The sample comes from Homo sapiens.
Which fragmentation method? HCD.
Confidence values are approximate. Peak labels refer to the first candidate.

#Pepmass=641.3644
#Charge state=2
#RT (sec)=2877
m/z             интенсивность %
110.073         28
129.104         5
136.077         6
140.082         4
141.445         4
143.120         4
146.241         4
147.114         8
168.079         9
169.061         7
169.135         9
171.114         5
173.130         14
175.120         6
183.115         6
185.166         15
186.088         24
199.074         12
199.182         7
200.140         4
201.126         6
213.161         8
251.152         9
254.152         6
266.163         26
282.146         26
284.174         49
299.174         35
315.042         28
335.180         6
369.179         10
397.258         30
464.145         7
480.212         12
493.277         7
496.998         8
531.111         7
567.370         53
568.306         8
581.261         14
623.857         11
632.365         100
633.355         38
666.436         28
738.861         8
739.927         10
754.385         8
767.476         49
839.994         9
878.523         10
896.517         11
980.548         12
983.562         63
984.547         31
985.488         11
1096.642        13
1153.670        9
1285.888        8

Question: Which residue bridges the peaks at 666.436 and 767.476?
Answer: The gap equals 101.040 and corresponds to threonine (T), which has a residue mass of 101.048.

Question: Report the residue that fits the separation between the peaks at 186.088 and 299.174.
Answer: A difference of 113.086 is observed; it matches leucine or isoleucine (L/I), residue mass 113.084.

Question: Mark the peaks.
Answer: 632.37 prec-18^2+, 983.56 y9, 567.37 y5, 767.48 y7, 284.17 y2, 299.17 b3, 397.26 y3, 110.07 immonium H, 666.44 y6, 282.15 b3-17, 266.16 y2-18, 186.09 b2, 173.13 LS-28 internal, 1096.64 y10, 980.55 b10-18, 896.52 y8, 878.52 y8-18, 369.18 b4-17, 168.08 b2-18, 251.15 LH internal, 1153.67 y11, 147.11 y1, 568.31 b11^2+, 754.39 b8-18, 169.06 b2-17, 183.12 LS-18 internal, 201.13 LS internal, 171.11 GL internal, 129.10 y1-18, 143.12 GL-28 internal

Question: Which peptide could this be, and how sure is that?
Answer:
1) QGLSETVGILHK (0.99)